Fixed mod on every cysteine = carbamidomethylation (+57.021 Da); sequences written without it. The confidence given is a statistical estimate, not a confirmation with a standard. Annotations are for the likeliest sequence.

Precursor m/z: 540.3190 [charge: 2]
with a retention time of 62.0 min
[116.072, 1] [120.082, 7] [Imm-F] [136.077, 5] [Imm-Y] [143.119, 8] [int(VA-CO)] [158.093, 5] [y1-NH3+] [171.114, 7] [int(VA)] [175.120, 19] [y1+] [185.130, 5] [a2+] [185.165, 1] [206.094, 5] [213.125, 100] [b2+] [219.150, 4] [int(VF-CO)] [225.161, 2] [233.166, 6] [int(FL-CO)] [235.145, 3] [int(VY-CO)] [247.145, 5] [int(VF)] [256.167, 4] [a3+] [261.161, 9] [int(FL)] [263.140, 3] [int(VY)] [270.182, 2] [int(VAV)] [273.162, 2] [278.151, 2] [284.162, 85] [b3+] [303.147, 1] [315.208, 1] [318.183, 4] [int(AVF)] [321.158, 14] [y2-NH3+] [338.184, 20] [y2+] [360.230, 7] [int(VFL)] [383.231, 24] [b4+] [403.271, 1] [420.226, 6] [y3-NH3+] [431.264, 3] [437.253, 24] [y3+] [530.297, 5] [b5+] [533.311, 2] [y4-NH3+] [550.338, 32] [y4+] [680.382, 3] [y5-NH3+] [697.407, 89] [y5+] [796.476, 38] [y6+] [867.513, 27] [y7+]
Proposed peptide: (+42.01)-AVAVFLVYR [99%]
Modifications: acetylation on the N-terminus
Chemical formula: C53H82N12O12
Precursor mass error: +5.5 ppm
Share of listed intensity explained: 97%
Bonds covered: 7 of 8
Source protein: Proton-activated chloride channel (PACC1, Q9H813)
Neutral mass: 1078.623 Da
Residues the ladder does not order: A1-V2

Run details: The sample derives from Homo sapiens. Peptides were fragmented with HCD.